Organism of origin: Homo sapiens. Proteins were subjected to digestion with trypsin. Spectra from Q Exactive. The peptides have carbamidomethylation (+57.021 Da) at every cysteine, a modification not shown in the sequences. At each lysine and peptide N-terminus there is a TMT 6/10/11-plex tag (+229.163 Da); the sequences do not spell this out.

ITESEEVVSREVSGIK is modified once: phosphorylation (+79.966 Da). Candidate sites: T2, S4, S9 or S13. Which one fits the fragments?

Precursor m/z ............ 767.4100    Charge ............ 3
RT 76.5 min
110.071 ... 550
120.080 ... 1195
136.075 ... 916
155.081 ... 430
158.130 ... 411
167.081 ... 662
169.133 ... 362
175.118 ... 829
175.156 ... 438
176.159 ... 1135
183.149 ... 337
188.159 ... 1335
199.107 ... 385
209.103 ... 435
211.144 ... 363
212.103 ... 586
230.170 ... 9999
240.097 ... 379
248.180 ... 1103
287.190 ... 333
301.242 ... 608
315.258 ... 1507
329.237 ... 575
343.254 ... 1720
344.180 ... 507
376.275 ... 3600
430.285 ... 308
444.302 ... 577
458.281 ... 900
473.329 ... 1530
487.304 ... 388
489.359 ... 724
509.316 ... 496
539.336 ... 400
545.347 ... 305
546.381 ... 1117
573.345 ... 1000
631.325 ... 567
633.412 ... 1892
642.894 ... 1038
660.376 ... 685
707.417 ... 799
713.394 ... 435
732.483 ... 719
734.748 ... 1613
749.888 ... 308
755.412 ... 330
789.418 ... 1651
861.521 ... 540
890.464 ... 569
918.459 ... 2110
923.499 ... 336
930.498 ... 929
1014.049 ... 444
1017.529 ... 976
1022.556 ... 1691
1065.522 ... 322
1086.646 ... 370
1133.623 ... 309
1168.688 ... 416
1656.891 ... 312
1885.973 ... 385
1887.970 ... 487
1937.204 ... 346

The answer is S9, corresponding to ITESEEVVS[+79.9663]REVSGIK. Localization to S9 is in line with y(4) at 633.412, y(5) at 732.483 and y(6) at 861.521; localization to S13 is not. The assignment to S9 agrees with b(5) at 789.418, b(6) at 918.459 and b(7) at 1017.529, while the assignment to S4 does not. Putting the modification on S9 matches b(3) at 573.345, b(5) at 789.418 and b(6) at 918.459; putting it on T2 does not.

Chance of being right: 0.99
Peak labels:
230.170	tag ion
315.258	a(1)
343.254	b(1)
376.275	y(1)
444.302	b(2)
489.359	y(2)
509.316	y(7)^2
545.347	a(3)
546.381	y(3)
573.345	b(3)
633.412	y(4)
642.894	y(10)-98^2
660.376	b(4)
707.417	y(11)-98^2
732.483	y(5)
734.748	parent-98^3
789.418	b(5)
861.521	y(6)
890.464	a(6)
918.459	b(6)
930.498	y(15)-98^2
1017.529	b(7)
1086.646	y(8)-98